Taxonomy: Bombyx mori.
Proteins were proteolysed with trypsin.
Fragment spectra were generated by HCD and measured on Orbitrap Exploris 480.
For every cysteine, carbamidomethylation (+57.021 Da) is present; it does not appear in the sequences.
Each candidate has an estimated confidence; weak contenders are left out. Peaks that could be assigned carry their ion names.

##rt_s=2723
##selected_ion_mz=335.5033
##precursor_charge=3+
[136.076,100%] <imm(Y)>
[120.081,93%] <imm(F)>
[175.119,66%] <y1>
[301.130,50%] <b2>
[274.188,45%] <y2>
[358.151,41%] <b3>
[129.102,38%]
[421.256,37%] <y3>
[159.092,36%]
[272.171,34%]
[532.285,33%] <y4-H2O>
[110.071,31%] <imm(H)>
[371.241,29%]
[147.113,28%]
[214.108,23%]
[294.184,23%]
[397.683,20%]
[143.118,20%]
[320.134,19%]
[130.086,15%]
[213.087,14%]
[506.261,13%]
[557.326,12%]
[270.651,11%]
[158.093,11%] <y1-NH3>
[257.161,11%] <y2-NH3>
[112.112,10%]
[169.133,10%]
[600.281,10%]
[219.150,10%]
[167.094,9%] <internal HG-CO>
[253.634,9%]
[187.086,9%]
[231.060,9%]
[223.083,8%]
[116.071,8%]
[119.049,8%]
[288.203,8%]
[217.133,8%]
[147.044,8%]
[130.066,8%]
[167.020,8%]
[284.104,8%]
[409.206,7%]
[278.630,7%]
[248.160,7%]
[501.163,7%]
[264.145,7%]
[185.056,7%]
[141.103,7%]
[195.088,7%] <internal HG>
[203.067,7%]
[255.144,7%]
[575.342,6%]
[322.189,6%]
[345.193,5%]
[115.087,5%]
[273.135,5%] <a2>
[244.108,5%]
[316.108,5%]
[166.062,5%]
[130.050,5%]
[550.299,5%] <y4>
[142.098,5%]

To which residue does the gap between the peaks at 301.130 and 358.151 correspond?
The gap equals 57.021 and corresponds to glycine (G), which has a residue mass of 57.021.

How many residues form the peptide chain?
Residues: 8.

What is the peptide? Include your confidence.
YHGPEFVR
ID confidence: 0.99

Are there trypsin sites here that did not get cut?
It has none.

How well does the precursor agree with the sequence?
The error is +0.5 ppm relative to the theoretical m/z of 335.5031.

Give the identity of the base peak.
The m/z 136.076 peak is imm(Y), meaning the immonium ion of tyrosine.